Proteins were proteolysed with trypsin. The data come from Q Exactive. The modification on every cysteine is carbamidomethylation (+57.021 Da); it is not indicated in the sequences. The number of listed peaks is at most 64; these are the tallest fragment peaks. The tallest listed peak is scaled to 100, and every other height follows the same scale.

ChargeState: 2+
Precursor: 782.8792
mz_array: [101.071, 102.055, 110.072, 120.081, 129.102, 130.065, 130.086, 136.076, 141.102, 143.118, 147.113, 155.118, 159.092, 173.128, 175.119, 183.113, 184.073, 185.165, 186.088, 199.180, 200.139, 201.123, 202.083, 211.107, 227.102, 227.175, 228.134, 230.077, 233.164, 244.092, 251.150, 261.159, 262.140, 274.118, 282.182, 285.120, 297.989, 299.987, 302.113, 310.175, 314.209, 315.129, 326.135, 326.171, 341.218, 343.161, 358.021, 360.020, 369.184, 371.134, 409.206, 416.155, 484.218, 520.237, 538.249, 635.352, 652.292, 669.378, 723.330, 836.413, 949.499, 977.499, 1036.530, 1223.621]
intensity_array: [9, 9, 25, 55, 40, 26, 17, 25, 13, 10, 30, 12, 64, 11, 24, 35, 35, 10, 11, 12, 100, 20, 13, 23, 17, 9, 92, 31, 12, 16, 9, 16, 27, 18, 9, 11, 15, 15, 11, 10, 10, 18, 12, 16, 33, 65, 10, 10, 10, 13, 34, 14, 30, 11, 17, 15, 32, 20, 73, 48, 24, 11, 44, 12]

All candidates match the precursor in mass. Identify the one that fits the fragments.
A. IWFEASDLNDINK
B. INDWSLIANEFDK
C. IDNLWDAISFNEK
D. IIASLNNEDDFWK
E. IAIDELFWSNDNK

Best fit: B
The b and y ion matches total 2 for A, 11 for B, 2 for C, 2 for D and 2 for E.

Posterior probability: 0.90
Peak labels: 147.11 (y1), 262.14 (y2), 409.21 (y3), 538.25 (y4), 652.29 (y5), 723.33 (y6), 836.41 (y7), 949.50 (y8), 1036.53 (y9), 228.13 (b2), 343.16 (b3), 129.10 (y1-H2O), 130.09 (y1-NH3), 520.24 (y4-H2O), 211.11 (b2-NH3), 326.14 (b3-NH3), 200.14 (a2), 173.13 (int(SL-CO)), 183.11 (int(SL-H2O)), 186.09 (int(AN)), 199.18 (int(LI-CO)), 201.12 (int(SL)), 202.08 (int(ND-CO)), 227.18 (int(LI)), 230.08 (int(ND)), 244.09 (int(NE)), 274.12 (int(WS)), 302.11 (int(DW)), 314.21 (int(SLI)), 315.13 (int(ANE)), 416.16 (int(NDW)), 102.06 (immonium E), 120.08 (immonium F), 159.09 (immonium W)